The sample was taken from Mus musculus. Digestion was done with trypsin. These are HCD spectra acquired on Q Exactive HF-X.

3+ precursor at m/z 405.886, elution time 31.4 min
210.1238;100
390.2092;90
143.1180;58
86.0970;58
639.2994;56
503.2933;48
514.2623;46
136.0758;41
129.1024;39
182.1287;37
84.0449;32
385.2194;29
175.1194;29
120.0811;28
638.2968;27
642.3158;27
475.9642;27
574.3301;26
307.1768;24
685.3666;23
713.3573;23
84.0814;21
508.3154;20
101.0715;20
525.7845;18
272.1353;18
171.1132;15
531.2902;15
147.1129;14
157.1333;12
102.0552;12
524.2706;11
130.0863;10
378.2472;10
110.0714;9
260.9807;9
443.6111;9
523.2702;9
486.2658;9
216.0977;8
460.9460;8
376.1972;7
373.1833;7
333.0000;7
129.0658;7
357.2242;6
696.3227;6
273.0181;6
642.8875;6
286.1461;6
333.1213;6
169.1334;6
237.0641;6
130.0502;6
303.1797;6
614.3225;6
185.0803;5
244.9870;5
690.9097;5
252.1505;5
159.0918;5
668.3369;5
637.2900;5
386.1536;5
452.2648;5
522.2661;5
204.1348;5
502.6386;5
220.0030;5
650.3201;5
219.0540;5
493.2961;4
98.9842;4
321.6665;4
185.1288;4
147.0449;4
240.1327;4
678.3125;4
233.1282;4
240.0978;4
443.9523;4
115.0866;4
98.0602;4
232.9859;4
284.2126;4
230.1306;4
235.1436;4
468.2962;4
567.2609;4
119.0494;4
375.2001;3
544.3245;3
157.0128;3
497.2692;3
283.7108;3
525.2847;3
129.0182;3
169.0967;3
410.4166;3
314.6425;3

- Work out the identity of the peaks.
  y1 at 175.12, y2 at 303.18, y3 at 390.21, y4 at 503.29, y4²⁺ at 252.15, y5 at 574.33, b2 at 272.14, b3 at 385.22, b4 at 514.26, b5 at 642.32, b5²⁺ at 321.67, b6 at 713.36, y3-NH3 at 373.18, y4-NH3 at 486.27, y6-NH3 at 685.37, a3 at 357.22, a5 at 614.32, imm. E-H2O at 84.04, imm. L/I at 86.10, imm. Q at 101.07, imm. E at 102.06

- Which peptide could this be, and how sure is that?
  RDLEQAISQR
Match confidence: 0.99

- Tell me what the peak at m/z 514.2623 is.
  Ion b4 is the peak at m/z 514.2623: the first 4 residues (RDLE), charge 1+.

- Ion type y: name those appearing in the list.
  y1, y2, y3, y4 and y5.

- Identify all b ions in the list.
  b2, b3, b4, b5 and b6.